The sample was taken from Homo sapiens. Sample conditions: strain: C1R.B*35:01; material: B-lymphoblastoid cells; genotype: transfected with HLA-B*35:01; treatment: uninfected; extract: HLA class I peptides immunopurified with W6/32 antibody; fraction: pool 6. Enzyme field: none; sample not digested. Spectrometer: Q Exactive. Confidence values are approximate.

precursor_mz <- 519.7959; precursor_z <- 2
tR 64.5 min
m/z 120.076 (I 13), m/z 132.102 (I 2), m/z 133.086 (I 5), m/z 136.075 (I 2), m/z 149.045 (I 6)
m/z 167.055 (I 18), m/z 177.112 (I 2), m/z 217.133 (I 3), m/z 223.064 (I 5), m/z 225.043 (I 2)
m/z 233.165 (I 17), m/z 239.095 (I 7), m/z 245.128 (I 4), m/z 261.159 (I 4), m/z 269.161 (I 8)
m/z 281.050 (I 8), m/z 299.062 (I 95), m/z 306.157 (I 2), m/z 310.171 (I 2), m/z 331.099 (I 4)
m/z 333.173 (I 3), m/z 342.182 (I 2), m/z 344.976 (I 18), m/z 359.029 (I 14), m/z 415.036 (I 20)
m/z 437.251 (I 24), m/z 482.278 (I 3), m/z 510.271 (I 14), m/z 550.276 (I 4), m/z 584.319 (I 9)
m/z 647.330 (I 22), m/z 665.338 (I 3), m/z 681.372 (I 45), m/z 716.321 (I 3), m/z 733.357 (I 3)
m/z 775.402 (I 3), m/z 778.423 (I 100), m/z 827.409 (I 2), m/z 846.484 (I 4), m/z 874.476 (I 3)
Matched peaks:
y(1) +L: 132.102
y(2) +H: 269.161
y(4) +PA: 437.251
y(5) +F: 584.319
y(6) +P: 681.372
y(7) +P: 778.423
b(2) +FL: 261.159
a(2): 233.165
internal PF-CO: 217.133
internal PF: 245.128
internal PAH: 306.157
internal PPF: 342.182
internal PPFPA: 510.271
internal PFPAH: 550.276
internal PPFPAH: 647.330
First choice: FLPPFPAHL
Posterior probability: 0.99
Modified residues: none; Chemical formula: C54H75N11O10; Calculated mass: 1037.5698 Da; Mass error: +7.1 ppm; Explained intensity: 51%; Cleavages seen: 6 of 8; Protein match: DNA repair protein REV1 (REV1, Q9UBZ9); Precursor neutral mass: 1037.577 Da; Order taken from the database: F1-L2, P6-A7